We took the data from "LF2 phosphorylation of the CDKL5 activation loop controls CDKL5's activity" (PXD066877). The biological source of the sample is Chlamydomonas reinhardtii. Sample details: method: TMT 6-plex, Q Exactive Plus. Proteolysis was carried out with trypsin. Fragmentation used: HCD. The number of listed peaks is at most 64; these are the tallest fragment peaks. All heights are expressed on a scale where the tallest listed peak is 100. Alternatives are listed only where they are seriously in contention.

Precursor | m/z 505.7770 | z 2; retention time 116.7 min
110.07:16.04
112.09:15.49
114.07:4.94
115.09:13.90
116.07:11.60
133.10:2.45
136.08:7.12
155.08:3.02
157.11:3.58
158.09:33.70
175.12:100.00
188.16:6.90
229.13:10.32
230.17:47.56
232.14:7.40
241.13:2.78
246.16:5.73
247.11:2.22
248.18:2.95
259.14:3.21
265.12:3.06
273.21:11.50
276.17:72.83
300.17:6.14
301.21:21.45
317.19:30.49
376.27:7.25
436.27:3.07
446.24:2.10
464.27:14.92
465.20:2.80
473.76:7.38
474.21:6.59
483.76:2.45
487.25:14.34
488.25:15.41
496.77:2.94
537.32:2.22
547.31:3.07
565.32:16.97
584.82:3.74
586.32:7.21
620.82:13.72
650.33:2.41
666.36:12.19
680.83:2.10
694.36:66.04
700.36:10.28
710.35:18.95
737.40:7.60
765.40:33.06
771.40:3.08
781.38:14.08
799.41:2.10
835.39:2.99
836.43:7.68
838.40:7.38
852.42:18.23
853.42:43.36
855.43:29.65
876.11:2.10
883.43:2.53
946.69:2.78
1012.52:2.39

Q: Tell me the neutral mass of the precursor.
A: By the relation M = (m/z − 1.00728) × 2, M is 1009.539 Da.

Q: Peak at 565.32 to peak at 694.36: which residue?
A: The gap is 129.04, which matches glutamate (E), residue mass 129.04.

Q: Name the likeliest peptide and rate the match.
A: [+229.1629]-AYTEAAR [0.99]

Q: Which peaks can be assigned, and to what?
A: Imm-R-NH3 (112.09), Imm-Y (136.08), y1-H2O (157.11), y1-NH3 (158.09), y1 (175.12), y2-NH3 (229.13), cleaved tag (230.17), y2 (246.16), YT-H2O internal (247.11), YT internal (265.12), a1 (273.21), y3-NH3 (300.17), b1 (301.21), y3 (317.19), a2 (436.27), y4 (446.24), b2 (464.27), YTEA internal (465.20), precursor-H2O++ (496.77), a3 (537.32), b3-H2O (547.31), b3 (565.32), a4 (666.36), b4 (694.36), y6 (710.35), a5 (737.40), b5 (765.40), b6 (836.43)

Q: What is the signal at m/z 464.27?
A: The ion observed at m/z 464.27 is b2. It represents the first 2 residues (AY), charge 1+.